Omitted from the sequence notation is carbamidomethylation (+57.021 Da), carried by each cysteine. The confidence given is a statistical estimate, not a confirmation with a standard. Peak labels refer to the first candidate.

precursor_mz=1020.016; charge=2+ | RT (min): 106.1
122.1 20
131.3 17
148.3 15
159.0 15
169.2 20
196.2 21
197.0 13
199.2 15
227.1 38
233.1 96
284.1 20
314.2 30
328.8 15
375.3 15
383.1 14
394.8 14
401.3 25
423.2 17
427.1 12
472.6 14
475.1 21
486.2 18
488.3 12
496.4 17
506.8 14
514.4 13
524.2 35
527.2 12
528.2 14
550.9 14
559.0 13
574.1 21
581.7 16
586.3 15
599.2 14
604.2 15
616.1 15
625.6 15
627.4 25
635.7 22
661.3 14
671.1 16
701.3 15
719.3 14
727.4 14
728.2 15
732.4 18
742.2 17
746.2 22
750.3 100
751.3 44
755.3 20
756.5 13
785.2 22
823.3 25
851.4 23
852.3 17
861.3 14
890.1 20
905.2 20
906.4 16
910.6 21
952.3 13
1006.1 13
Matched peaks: 750.3: y6+; 233.1: a2+; 751.3: y6+ M+1; 524.2: y4+; 851.4: y7+; 574.1: b5+; 890.1: y16++; 423.2: y3+; 661.3: b6+; 952.3: y8+
Best candidate: M(ox)LPESSLLLSTTPETFEK
How sure: probable
Calculated monoisotopic mass: 2038.0180 Da; Bonds covered: 8 of 17; Protein match: NACHT, LRR and PYD domains-containing protein 4F (Nlrp4f, Q66X05); Residues: 267-284; Measured neutral mass: 2038.017 Da; Residues whose order the peaks leave open: M1-L2, P3-S5, L7-S10, P13-E14, F16-K18

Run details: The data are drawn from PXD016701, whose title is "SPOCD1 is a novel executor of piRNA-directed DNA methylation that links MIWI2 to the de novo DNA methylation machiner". The sample was prepared from Mus musculus. Conditions of this sample: material: foetal testis; time: embryonic day 16.5; genotype: wild type; treatment: benzonase; extract: anti-HA immunoprecipitation. The sample was digested using trypsin. The instrument in this experiment was Orbitrap Fusion Lumos; ions were fragmented by HCD. Fragments were measured at unit resolution, so match them within 0.5 m/z.